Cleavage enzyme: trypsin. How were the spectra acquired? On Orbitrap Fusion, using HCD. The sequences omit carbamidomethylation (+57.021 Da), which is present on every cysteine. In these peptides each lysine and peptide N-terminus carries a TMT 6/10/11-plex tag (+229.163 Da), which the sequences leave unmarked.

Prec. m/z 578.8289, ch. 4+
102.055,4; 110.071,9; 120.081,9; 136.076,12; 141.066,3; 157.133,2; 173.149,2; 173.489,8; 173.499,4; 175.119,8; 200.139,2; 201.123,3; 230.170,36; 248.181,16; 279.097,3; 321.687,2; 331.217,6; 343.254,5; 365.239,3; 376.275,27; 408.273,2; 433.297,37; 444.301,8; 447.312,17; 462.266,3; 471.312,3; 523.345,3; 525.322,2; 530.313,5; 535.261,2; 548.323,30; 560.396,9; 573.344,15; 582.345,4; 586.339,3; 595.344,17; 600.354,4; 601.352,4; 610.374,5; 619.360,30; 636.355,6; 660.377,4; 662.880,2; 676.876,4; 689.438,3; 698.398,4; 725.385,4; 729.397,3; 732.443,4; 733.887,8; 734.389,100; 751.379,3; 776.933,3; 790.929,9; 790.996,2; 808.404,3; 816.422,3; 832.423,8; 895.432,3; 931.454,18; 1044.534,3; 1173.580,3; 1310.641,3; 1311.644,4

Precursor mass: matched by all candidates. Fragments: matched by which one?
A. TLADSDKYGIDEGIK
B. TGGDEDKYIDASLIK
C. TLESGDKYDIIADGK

Answer: C
Series b and y, matched ions: 6 for A, 2 for B and 14 for C.

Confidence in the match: 99%
Matched peaks:
376.28	y1
433.30	y2
548.32	y3
619.36	y4
732.44	y5
331.22	b1
444.30	b2
573.34	b3
660.38	b4
832.42	b6
595.34	b7^2
676.88	b8^2
734.39	b9^2
790.93	b10^2
530.31	y3-H2O
601.35	y4-H2O
586.34	b7-H2O^2
725.39	b9-H2O^2
279.10	int(YD)
636.36	int(DKY)
751.38	int(DKYD)
102.06	immonium E
136.08	immonium Y
230.17	tag ion